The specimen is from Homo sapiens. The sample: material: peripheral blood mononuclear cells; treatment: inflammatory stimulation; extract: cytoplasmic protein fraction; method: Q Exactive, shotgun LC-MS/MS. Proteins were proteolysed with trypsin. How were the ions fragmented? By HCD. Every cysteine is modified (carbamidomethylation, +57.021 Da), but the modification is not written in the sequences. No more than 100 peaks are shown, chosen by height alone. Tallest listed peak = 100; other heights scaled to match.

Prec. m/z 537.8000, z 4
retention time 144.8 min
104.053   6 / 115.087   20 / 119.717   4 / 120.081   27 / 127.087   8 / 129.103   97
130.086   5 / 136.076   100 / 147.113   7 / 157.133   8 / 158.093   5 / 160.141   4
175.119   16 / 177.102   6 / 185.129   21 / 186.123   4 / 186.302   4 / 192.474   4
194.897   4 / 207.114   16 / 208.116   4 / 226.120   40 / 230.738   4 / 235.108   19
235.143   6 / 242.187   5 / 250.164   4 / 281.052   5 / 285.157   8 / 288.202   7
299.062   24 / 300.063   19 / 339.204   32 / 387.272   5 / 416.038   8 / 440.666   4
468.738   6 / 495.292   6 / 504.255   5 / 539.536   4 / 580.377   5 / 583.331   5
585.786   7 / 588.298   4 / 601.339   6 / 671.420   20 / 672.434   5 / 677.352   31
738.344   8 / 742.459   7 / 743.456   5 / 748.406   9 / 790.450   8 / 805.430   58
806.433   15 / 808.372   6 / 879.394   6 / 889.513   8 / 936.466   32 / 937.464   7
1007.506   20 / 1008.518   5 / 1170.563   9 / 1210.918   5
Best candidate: LKPQLLQGVYAMGFNRPSK at M+1
Reliability: 90%
Alternative assignments: n/a
PTMs: none
Theoretical neutral mass: 2146.1721 Da
Matched intensity: 55%
Measured neutral mass: 2147.171 Da (M+1 peak)
Ions assigned:
  136.08 imm Y
  129.10 y_1-H2O
  805.43 y_7
  936.47 y_8
  339.20 PQL internal
  120.08 imm F
  1007.51 y_9
  806.43 y_7 iso1
  748.41 y_6
  1170.56 y_10
  285.16 QGV internal
  937.46 y_8 iso1
  147.11 y_1
  585.79 y_10++
  468.74 y_8++
  104.05 imm M
  235.14 y_4-H2O++
  601.34 y_5
  130.09 y_1-NH3
  242.19 b_2
  580.38 b_5
  504.26 y_9++
  583.33 y_5-H2O